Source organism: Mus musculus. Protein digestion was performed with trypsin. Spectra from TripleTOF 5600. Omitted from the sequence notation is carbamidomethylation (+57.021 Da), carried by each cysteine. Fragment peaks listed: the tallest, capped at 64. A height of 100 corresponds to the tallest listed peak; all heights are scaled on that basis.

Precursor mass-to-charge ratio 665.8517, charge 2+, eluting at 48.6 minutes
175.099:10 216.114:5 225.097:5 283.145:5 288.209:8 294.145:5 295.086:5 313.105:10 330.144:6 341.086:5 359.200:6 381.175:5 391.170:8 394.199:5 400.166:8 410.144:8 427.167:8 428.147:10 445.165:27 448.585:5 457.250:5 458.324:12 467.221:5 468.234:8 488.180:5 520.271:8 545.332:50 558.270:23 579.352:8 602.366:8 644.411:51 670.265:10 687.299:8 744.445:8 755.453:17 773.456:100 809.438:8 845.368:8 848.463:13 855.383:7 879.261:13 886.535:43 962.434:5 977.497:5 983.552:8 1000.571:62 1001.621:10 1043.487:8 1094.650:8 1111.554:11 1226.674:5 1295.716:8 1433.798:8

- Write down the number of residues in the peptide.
  12 residues long.

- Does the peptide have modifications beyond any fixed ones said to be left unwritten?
  The answer is no.

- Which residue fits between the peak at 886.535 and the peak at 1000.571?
  Gap 114.036: asparagine (N), residue mass 114.043.

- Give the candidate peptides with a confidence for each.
  DSQNLEVSGLLR [0.99]

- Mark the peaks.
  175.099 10 ?
216.114 5 ?
225.097 5 ?
283.145 5 ?
288.209 8 y(2)
294.145 5 ?
295.086 5 ?
313.105 10 ?
330.144 6 ?
341.086 5 ?
359.200 6 ?
381.175 5 ?
391.170 8 ?
394.199 5 ?
400.166 8 ?
410.144 8 ?
427.167 8 ?
428.147 10 b(4)-NH3
445.165 27 b(4)
448.585 5 ?
457.250 5 ?
458.324 12 ?
467.221 5 ?
468.234 8 ?
488.180 5 ?
520.271 8 ?
545.332 50 y(5)
558.270 23 ?
579.352 8 ?
602.366 8 ?
644.411 51 y(6)
670.265 10 b(6)-NH3
687.299 8 b(6)
744.445 8 ?
755.453 17 y(7)-H2O
773.456 100 y(7)
809.438 8 ?
845.368 8 ?
848.463 13 ?
855.383 7 b(8)-H2O
879.261 13 ?
886.535 43 y(8)
962.434 5 ?
977.497 5 ?
983.552 8 y(9)-NH3
1000.571 62 y(9)
1001.621 10 ?
1043.487 8 b(10)
1094.650 8 ?
1111.554 11 ?
1226.674 5 ?
1295.716 8 ?
1433.798 8 ?

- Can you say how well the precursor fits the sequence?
  Theoretical m/z = 665.8517, thus error = 0.0 ppm.

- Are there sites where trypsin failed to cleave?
  There are none.